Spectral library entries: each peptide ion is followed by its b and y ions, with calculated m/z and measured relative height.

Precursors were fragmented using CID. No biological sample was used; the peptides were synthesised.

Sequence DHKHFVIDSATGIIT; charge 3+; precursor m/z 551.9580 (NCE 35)
233.15 4 y2
382.70 2 b6 2+
439.24 2 b7 2+
540.27 14 b9 2+
575.79 1 b10 2+
654.82 3 b12 2+
711.36 46 b13 2+
767.90 100 b14 2+

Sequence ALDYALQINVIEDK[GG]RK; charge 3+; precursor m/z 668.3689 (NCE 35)
300.16 7 b3
303.21 2 y2
395.21 1 y5 2+
451.76 1 y6 2+
463.22 3 b4
534.26 9 b5
545.35 5 y3
558.31 6 y8 2+
614.85 14 y9 2+
647.34 11 b6
660.38 2 y4
678.88 14 y10 2+
735.43 27 y11 2+
770.94 35 y12 2+
775.40 2 b7
789.42 1 y5
850.95 1 b14 2+
852.48 33 y13 2+
888.48 4 b8
902.51 2 y6
909.99 100 y14 2+
966.53 1 y15 2+

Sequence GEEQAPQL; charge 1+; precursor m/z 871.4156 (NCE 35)
357.21 100 y3
428.25 14 y4
515.21 26 b5
556.31 4 y5
612.26 4 b6
685.35 5 y6
740.32 24 b7

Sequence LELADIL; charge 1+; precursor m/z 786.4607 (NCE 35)
356.22 3 b3
427.26 3 b4
431.25 3 y4
542.28 24 b5
544.33 5 y5
655.37 100 b6
673.38 4 y6

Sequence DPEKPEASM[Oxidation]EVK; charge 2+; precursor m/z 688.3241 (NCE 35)
246.18 1 y2
342.13 6 b3
470.22 3 b4
517.76 9 y9 2+
565.74 2 b10 2+
567.28 1 b5
582.28 5 y10 2+
609.29 2 y5
630.81 100 y11 2+
680.33 19 y6
906.42 24 y8
1034.52 2 y9
1130.47 1 b10

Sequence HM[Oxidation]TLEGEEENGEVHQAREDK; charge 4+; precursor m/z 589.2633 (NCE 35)
183.10 1 y4 3+
193.58 2 b3 2+
249.46 1 y6 3+
250.12 2 b4 2+
262.14 7 y2
285.10 6 b2
314.64 3 b5 2+
328.17 1 y8 3+
343.15 4 b6 2+
373.69 3 y6 2+
386.15 12 b3
390.20 3 y10 3+
391.18 2 y3
407.67 6 b7 2+
428.21 11 y11 3+
442.22 8 y7 2+
471.22 8 y12 3+
472.19 8 b8 2+
491.76 20 y8 2+
499.23 29 b4
514.24 12 y13 3+
536.72 10 b9 2+
547.28 2 y4
556.28 23 y9 2+
557.25 17 y14 3+
576.26 56 y15 3+
579.58 40 b15 3+
603.26 3 b16 3+
618.32 7 y5
619.27 6 y16 3+
622.25 4 b11 2+
628.28 67 b5
641.81 99 y11 2+
655.29 2 b17 3+
685.30 25 b6
686.77 11 b12 2+
690.65 5 y18 3+
698.30 30 b18 3+
706.33 100 y12 2+
736.30 7 b13 2+
739.66 11 y19 3+
746.38 5 y6
770.85 100 y13 2+
804.83 3 b14 2+
814.34 36 b7
835.37 13 y14 2+
863.89 45 y15 2+
883.44 2 y7
928.41 11 y16 2+
943.38 14 b8
1072.43 6 b9

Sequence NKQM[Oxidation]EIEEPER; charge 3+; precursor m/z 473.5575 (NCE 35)
175.12 7 y1
201.11 11 y3 2+
243.15 6 b2
259.62 4 b4 2+
265.63 3 y4 2+
304.16 3 y2
324.14 13 b5 2+
330.15 7 y5 2+
371.20 8 b3
380.69 66 b6 2+
386.70 10 y6 2+
401.21 52 y3
445.21 34 b7 2+
451.22 12 y7 2+
509.73 40 b8 2+
518.24 5 b4
524.73 3 y8 2+
530.26 41 y4
558.26 2 b9 2+
588.76 17 y9 2+
622.78 3 b10 2+
647.28 59 b5
652.81 5 y10 2+
659.30 100 y5
760.37 12 b6
772.38 7 y6
889.41 5 b7
1018.45 2 b8

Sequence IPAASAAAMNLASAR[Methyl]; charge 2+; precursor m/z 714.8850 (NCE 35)
211.14 3 b2
260.17 9 y2
282.18 11 b3
347.20 18 y3
353.22 10 b4
418.24 17 y4
424.23 3 y8 2+
440.25 10 b5
459.74 4 y9 2+
495.26 4 y10 2+
511.29 21 b6
531.32 16 y5
538.78 5 y11 2+
574.30 7 y12 2+
582.32 32 b7
609.82 9 y13 2+
645.37 42 y6
653.36 24 b8
658.34 86 y14 2+
776.41 68 y7
784.40 15 b9
847.45 100 y8
898.45 9 b10
918.48 81 y9
989.52 40 y10
1011.53 12 b11
1076.55 63 y11
1082.57 24 b12
1147.59 26 y12
1169.60 8 b13
1218.63 28 y13
1240.64 12 b14

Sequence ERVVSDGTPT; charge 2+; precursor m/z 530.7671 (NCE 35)
217.12 49 y2
318.17 1 y3
471.24 18 b9 2+
484.29 7 b4
490.21 3 y5
571.32 2 b5
577.25 5 y6
686.35 3 b6
743.37 1 b7
775.38 1 y8
844.42 100 b8

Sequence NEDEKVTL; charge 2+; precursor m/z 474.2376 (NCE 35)
233.15 24 y2
244.09 36 b2
332.22 3 y3
359.12 7 b3
408.69 26 b7 2+
417.22 7 y7 2+
460.31 11 y4
488.16 6 b4
589.36 14 y5
616.26 5 b5
704.38 100 y6
715.33 28 b6
816.37 32 b7
833.43 2 y7